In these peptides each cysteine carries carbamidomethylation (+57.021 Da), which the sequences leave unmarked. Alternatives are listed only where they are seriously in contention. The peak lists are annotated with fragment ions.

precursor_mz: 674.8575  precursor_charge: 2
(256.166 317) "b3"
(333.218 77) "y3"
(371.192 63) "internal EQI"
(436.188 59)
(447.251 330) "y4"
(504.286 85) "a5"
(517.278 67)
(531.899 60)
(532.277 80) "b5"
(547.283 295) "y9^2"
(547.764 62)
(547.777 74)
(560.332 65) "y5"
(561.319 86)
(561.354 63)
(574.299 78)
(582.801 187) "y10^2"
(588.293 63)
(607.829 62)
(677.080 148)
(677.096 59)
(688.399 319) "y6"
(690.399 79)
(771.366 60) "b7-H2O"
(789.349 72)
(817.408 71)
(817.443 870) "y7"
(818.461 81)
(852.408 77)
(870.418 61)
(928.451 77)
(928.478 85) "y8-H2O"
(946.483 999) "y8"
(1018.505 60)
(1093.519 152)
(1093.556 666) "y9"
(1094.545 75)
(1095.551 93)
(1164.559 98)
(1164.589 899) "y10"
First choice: ALAFEEQINSVK 0.99
Modifications: none
Formula: C60H97N15O20
Precursor error: -2.2 ppm
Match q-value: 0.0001
Protein: Indolepyruvate oxidoreductase subunit IorA (NEF87_005012, A0ABY6I2C8)
Location: 321-332
Species: Candidatus Lokiarchaeum
Observed mass: 1347.700 Da
Stretches of unproven order: A1-L2, S10-K12

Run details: Species: Candidatus Lokiarchaeum ossiferum. The sample: material: formaldehyde-crosslinked cell lysate; treatment: anti-Lokiactin antibody pull-down; extract: immunoprecipitation, on-bead digest. Digestion protease: trypsin. Instrument for these spectra: timsTOF HT.